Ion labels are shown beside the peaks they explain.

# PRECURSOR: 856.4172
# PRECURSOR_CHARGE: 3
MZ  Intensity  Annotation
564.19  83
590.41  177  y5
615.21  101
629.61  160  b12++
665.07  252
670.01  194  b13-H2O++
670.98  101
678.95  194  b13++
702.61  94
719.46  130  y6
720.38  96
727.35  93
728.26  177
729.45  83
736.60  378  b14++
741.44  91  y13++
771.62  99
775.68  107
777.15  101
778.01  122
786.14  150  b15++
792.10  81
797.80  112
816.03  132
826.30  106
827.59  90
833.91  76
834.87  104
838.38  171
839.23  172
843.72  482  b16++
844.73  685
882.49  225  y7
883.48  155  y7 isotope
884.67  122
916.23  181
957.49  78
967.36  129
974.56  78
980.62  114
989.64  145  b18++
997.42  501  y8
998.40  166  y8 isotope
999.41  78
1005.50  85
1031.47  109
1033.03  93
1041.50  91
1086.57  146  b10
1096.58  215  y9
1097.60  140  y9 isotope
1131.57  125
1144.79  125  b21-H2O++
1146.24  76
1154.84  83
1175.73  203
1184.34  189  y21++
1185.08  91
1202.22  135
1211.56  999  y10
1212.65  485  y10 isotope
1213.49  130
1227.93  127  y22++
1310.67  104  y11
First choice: ISEDGTKLELNGVDVDYETNIDK
Conf.: almost certain
Matched intensity: 52%
Backbone bonds with an ion: 10 of 22
Order taken from the database: E3-L10, N11-G12, T19-K23

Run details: The study's record names Bathymodiolus thermophilus and Bathymodiolus azoricus. Sample conditions: material: gill tissue. Enzyme: trypsin. Fragment masses are of low resolution, good to about 0.5 m/z.